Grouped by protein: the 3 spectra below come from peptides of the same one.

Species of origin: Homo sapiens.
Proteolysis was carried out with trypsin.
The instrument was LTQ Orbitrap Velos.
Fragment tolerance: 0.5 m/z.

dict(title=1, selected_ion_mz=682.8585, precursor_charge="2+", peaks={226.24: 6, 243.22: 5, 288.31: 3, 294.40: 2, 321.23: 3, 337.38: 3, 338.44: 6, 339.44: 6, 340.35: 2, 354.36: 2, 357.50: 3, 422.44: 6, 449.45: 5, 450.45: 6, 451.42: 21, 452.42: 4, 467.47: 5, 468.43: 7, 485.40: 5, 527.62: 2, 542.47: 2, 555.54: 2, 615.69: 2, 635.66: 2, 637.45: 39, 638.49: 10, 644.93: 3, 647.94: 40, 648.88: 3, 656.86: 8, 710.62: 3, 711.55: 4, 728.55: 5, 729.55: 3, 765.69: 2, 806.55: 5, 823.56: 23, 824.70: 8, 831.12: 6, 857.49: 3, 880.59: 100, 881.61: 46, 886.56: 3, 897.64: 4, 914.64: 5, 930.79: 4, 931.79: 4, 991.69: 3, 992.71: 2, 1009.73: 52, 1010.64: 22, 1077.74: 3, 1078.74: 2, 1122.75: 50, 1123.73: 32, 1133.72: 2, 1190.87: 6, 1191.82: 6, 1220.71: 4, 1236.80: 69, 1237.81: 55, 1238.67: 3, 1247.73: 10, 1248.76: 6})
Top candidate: KNLEGWWYIR
Confidence: high, 99%
Could also be: none close
Annotated peaks:
y6 880.59
y9 1236.80
y9 isotope 1237.81
y7 1009.73
y8 1122.75
y6 isotope 881.61
y4 637.45
y8 isotope 1123.73
y5 823.56
y7 isotope 1010.64
y3 451.42
y4 isotope 638.49
y5 isotope 824.70
b4-NH3 468.43
b2-NH3 226.24
b9 1190.87
b3-NH3 339.44
b9 isotope 1191.82
b3-H2O 338.44
b7 914.64
b4 485.40
b4-H2O 467.47
b2 243.22
y5-NH3 806.55
b6 728.55
b6-NH3 711.55
y3 isotope 452.42
b7-NH3 897.64
y2 288.31
b8 1077.74
y7-H2O 991.69
a7 886.56
b6 isotope 729.55
b8 isotope 1078.74
b5 542.47

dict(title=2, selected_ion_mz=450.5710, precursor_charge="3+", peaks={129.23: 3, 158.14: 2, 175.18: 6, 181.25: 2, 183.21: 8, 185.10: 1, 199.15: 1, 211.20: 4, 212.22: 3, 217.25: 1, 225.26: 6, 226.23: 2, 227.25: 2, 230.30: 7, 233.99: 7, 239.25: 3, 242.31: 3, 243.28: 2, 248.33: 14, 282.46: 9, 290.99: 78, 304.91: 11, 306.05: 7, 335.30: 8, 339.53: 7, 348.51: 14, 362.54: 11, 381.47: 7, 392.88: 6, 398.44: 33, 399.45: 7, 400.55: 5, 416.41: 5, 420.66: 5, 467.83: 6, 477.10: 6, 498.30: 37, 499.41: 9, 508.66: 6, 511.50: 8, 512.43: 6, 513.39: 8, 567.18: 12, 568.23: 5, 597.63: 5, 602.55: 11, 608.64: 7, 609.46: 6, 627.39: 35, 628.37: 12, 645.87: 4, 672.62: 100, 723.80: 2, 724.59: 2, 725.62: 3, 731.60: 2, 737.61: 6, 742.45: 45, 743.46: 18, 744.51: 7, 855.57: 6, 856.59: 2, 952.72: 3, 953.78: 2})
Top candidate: RLKPIDEYC[Carbamidomethyl]R
Confidence: high, 99%
Could also be: none close
Annotated peaks:
y5 742.45
y3 498.30
y4 627.39
b3 398.44
y5 isotope 743.46
b4 2+ 248.33
y4 isotope 628.37
b6 2+ 362.54
b5 2+ 304.91
y3 isotope 499.41
y2 335.30
b3 isotope 399.45
b5 608.64
b3-NH3 381.47
y6 855.57
b8 2+ 508.66
y1 175.18
y9 2+ 597.63
a2 242.31
a1 129.23
y6 isotope 856.59

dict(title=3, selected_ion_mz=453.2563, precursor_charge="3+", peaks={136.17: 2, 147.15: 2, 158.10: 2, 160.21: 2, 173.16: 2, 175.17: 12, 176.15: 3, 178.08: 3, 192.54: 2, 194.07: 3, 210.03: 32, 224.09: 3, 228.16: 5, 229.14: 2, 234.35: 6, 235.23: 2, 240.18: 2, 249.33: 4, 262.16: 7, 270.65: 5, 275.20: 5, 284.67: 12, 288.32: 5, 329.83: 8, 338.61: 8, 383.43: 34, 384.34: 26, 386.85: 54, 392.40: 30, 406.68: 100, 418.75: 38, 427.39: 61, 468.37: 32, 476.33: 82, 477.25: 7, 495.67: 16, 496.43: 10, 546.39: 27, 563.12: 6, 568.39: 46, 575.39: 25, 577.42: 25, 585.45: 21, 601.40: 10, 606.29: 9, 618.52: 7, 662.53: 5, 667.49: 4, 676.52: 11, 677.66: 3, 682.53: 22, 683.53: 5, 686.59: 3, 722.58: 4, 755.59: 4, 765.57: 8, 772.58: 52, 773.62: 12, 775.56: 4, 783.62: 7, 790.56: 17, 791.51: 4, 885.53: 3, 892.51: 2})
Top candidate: RVQALNTVNQSK
Confidence: high, 99%
Could also be: none close
Annotated peaks:
y4 476.33
a4 427.39
b5 568.39
b7-H2O 2+ 383.43
b7 2+ 392.40
y5 575.39
b6 682.53
y7 790.56
b5 2+ 284.67
y6 676.52
y11 2+ 601.40
b11 2+ 606.29
y6 2+ 338.61
y6-H2O 2+ 329.83
b7-H2O 765.57
b7 783.62
y4 isotope 477.25
b10 2+ 563.12
y2 234.35
y5 2+ 288.32
b6 isotope 683.53
y7 isotope 791.51
y6 isotope 677.66
y8-H2O 885.53
y1 147.15

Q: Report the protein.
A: SH3 and PX domain-containing protein 2A (SH3PXD2A, Q5TCZ1).

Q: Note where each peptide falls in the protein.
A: RLKPIDEYCR (93-102), KNLEGWWYIR (298-307), RVQALNTVNQSK (932-943).

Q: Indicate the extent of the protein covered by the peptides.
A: Sequence coverage: 32/1133 residues, 3%.